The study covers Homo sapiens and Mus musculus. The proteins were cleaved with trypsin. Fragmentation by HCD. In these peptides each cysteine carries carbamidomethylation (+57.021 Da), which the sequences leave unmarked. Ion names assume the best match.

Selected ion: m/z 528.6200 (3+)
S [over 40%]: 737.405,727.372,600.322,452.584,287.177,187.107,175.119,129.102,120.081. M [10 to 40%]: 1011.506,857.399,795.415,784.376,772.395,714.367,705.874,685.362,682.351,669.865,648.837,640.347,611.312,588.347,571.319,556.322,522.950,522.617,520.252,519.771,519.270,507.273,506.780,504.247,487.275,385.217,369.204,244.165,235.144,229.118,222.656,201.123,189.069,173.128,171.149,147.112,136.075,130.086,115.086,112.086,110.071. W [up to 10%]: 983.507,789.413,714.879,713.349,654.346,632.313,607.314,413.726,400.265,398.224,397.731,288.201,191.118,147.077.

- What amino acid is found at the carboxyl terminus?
  Arginine, symbol R.

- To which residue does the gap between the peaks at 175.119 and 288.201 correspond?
  Taking the difference yields 113.082, in agreement with leucine or isoleucine (L/I), residue mass 113.084.

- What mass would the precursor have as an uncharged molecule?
  1582.838 Da [(m/z − 1.00728) × 3].

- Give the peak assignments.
  175.119	y1
288.201	y2
222.656	y3++
287.177	y4++
789.413	y6
487.275	y8++
600.322	y10++
452.584	y11+++
229.118	b2
385.217	b3
611.312	b5
682.351	b6
398.224	b7++
1011.506	b9
648.837	b11++
556.322	y4-NH3
685.362	y5-NH3
772.395	y6-NH3
669.865	y11-NH3++
727.372	y12-NH3++
201.123	a2
522.617	precursor-H2O+++
522.950	precursor-NH3+++
112.086	immonium R-NH3

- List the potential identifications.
    IDRPEAISEERLR - 99%